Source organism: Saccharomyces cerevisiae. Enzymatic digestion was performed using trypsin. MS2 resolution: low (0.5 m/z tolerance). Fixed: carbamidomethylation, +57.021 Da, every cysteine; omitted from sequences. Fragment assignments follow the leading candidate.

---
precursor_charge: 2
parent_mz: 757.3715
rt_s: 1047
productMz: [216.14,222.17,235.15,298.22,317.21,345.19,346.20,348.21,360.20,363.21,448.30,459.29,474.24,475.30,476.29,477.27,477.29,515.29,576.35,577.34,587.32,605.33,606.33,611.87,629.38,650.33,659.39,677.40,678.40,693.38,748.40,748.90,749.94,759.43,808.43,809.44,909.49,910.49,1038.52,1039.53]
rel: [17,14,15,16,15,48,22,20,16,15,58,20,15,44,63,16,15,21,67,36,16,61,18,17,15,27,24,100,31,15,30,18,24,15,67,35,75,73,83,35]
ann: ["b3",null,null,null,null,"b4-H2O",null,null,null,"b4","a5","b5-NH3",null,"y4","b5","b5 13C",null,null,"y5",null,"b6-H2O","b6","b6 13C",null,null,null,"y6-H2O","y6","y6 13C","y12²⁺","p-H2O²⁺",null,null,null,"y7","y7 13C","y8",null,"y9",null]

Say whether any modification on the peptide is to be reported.
No modification to report.

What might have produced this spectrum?
GASFLETMTTTQAR (99%)

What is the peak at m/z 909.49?
The ion y8 gives the peak at m/z 909.49; it corresponds to the last 8 residues (TMTTTQAR), charge 1+.

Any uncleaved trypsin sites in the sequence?
No, none.